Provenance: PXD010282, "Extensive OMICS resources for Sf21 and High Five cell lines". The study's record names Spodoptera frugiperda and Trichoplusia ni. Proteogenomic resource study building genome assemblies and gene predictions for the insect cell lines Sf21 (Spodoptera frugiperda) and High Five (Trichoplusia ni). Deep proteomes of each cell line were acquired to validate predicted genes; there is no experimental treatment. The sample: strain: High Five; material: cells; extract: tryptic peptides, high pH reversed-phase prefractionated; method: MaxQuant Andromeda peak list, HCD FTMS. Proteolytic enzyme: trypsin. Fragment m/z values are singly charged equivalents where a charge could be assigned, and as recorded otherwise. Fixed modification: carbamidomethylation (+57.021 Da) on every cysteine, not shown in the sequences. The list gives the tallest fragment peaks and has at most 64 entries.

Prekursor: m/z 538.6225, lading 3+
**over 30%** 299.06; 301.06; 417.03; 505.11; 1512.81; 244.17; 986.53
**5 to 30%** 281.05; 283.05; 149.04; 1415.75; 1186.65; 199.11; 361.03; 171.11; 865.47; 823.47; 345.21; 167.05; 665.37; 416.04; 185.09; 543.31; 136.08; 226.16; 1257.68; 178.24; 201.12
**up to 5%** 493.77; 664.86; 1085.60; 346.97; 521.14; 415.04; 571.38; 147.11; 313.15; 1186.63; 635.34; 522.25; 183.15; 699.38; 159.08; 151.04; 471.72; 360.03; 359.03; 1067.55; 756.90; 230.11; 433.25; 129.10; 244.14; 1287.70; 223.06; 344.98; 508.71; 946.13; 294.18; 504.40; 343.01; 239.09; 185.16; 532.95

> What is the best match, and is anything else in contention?
TPSAATVYDHILTPK
Assignment confidence: 0.99

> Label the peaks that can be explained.
1512.81 [y14], 244.17 [y2], 986.53 [y8], 1415.75 [y13], 1186.65 [y10], 199.11 [b2], 171.11 [a2], 823.47 [y7], 345.21 [y3], 543.31 [y9++], 136.08 [imm. Y], 226.16 [y2-H2O], 1257.68 [y11], 493.77 [y8++], 664.86 [y12++], 1085.60 [y9], 571.38 [y5], 147.11 [y1], 635.34 [b12++], 522.25 [b10++], 699.38 [y13-H2O++], 756.90 [y14++], 230.11 [internal SAA], 129.10 [y1-H2O], 532.95 [p-NH3+++]